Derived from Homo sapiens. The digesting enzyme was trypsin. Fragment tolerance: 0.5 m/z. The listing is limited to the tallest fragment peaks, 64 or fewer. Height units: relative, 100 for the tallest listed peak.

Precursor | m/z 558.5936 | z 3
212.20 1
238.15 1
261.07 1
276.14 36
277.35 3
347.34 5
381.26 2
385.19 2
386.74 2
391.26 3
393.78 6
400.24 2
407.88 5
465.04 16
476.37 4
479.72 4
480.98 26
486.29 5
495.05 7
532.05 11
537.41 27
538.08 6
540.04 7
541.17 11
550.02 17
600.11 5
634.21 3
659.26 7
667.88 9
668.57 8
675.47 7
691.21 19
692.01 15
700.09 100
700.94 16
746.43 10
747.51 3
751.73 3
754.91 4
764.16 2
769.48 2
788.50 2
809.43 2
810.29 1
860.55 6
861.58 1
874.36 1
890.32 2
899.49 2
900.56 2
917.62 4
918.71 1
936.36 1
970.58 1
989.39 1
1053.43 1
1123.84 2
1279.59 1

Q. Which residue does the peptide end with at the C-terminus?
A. R, that is, arginine.

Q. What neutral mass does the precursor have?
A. 1672.759 Da; that is (m/z − 1.00728) times 3.

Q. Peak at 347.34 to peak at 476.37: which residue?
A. It works out to 129.03, which fits glutamate (E) (residue mass 129.04).

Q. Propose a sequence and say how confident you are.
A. M[Oxidation]KAENSHNAGQVDTR (firm)

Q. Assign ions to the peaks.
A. [(276.14, "y2 or b2"), (347.34, "b3"), (391.26, "y3"), (407.88, "b7++"), (465.04, "b8++"), (476.37, "b4"), (600.11, "y11++"), (659.26, "b6-H2O"), (675.47, "y6"), (700.09, "y13++ or b13++"), (746.43, "y7"), (747.51, "y7 M+1"), (754.91, "y14-H2O++"), (764.16, "y14++"), (860.55, "y8"), (861.58, "y8 M+1")]

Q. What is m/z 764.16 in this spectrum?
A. m/z 764.16 is y14++: the last 14 residues (KAENSHNAGQVDTR), charge 2+.

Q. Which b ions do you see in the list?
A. b3, b4, b7 and b8.

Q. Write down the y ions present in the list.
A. y3, y6, y7, y8, y11 and y14.

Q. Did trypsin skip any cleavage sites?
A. 1; cleavage was missed after K2.